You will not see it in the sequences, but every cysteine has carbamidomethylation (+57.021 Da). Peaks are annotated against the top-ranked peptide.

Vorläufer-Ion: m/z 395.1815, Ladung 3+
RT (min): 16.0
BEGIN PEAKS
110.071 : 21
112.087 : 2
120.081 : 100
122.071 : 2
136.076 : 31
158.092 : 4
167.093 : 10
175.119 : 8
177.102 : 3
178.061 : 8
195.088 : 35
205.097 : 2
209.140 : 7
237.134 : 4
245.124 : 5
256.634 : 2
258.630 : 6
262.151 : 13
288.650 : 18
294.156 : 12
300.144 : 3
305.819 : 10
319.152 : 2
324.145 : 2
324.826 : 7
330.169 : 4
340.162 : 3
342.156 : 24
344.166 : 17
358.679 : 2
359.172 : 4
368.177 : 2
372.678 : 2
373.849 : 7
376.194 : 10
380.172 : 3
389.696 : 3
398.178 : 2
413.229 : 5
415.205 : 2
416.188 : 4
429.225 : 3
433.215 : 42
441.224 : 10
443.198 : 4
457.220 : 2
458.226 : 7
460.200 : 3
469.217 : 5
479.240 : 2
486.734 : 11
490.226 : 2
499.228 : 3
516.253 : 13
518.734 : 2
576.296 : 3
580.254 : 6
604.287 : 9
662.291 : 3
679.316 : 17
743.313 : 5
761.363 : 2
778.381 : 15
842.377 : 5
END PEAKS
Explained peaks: 110.07 -> Imm-H, 112.09 -> Imm-R-NH3, 120.08 -> Imm-F, 136.08 -> Imm-Y, 158.09 -> y1-NH3, 167.09 -> int(GH-CO), 175.12 -> y1, 177.10 -> a2, 195.09 -> int(GH), 205.10 -> b2, 209.14 -> int(HV-CO), 237.13 -> int(HV), 245.12 -> y2-NH3, 262.15 -> y2, 294.16 -> int(GHV), 324.15 -> b3-H2O, 342.16 -> b3, 373.85 -> p-CH4SO^3, 376.19 -> y3, 413.23 -> a4, 415.21 -> y4-H2O, 416.19 -> y4-NH3, 433.22 -> y4, 441.22 -> b4, 457.22 -> int(GHVY), 458.23 -> y8-CH4SO^2, 486.73 -> y9-CH4SO^2, 490.23 -> y8^2, 516.25 -> y5-CH4SO, 518.73 -> y9^2, 576.30 -> a5, 580.25 -> y5, 604.29 -> b5, 679.32 -> y6-CH4SO, 743.31 -> y6, 778.38 -> y7-CH4SO, 842.38 -> y7
First choice: FGHVYM[+15.9949]GNSR
ID confidence: 99%
Chemical formula: C51H74N16O15S; Calculated mass: 1182.5240 Da; Intensity explained: 79%; Backbone bonds with an ion: 9 of 9; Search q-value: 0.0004; Protein match: Cartilage intermediate layer protein 1 (CILP, O75339); Position in protein: 507-516; Protein's organism: Homo sapiens; Observed mass: 1182.523 Da

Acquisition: Source organism: Homo sapiens. Degenerated human intervertebral disc tissues from patients undergoing surgery for low back pain were graded histologically as mild or severe degeneration. Label-free proteomics compared protein abundance between the two groups, with matched plasma also analysed. FFPE sections lysed in SDS/TEAB, sonicated, S-Trap trypsin digestion, R3 desalting; nanoLC (UltiMate 3000) on Q Exactive HF Orbitrap, DDA, label-free. Sample details: material: intervertebral disc; clinical group: degenerative disc disease. For digestion, trypsin was used. MS/MS on Q Exactive HF, fragmentation by HCD.